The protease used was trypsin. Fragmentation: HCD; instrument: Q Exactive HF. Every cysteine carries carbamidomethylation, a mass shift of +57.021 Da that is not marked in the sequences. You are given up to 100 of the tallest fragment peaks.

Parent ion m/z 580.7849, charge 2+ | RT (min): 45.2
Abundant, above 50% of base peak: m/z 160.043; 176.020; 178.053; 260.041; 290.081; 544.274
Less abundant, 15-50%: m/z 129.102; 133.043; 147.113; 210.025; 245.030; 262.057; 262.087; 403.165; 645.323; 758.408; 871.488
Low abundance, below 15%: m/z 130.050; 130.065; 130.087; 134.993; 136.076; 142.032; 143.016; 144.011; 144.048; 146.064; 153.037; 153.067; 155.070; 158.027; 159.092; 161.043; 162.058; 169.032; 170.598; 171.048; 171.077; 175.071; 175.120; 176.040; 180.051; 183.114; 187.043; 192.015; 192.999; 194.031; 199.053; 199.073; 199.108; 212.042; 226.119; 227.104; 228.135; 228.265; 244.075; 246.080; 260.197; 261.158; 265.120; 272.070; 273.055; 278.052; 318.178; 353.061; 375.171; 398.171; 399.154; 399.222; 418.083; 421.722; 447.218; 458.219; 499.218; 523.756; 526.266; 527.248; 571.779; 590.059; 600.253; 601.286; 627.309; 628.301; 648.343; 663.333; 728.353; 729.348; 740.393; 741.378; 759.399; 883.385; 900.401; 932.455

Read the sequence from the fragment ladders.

The precursor m/z of 580.7849 at charge 2+ translates to a neutral mass of 1159.555 Da.

Stepping through the y ions from the C-terminus, beginning from water plus a proton (19.018):
y1 147.113: +128.095 = K
y2 261.158: +114.045 = N
y3 318.178: +57.020 = G
y4 447.218: +129.040 = E
y5 544.274: +97.056 = P
y6 645.323: +101.049 = T
y7 758.408: +113.085 = L/I
y8 871.488: +113.080 = L/I
Spacing between the final y ion and MH+: 289.07 = maybe C(+57.02) + E; order not shown

Beginning at a proton (1.007), read the b ions from the N-terminus:
b2 290.081: +289.074 = maybe C(+57.02) + E; order not shown
b3 403.165: +113.084 = L/I

So far the sequence reads (289.074 Da)LLTPEGNK, with masses in place of the unread parts. L is written for L/I.

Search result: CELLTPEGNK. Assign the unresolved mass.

289.074: C[Carbamidomethyl]E, 289.073 by calculation
Total: 1159.554 Da calculated, 1159.555 Da from the precursor.

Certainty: 99%
Assigned peaks:
m/z 147.113: y1
m/z 261.158: y2
m/z 318.178: y3
m/z 447.218: y4
m/z 544.274: y5
m/z 645.323: y6
m/z 758.408: y7
m/z 871.488: y8
m/z 290.081: b2
m/z 403.165: b3
m/z 129.102: y1-H2O
m/z 130.087: y1-NH3
m/z 526.266: y5-H2O
m/z 527.248: y5-NH3
m/z 627.309: y6-H2O
m/z 628.301: y6-NH3
m/z 740.393: y7-H2O
m/z 741.378: y7-NH3
m/z 272.070: b2-H2O
m/z 133.043: a1
m/z 262.087: a2
m/z 375.171: a3
m/z 571.779: precursor-H2O^2+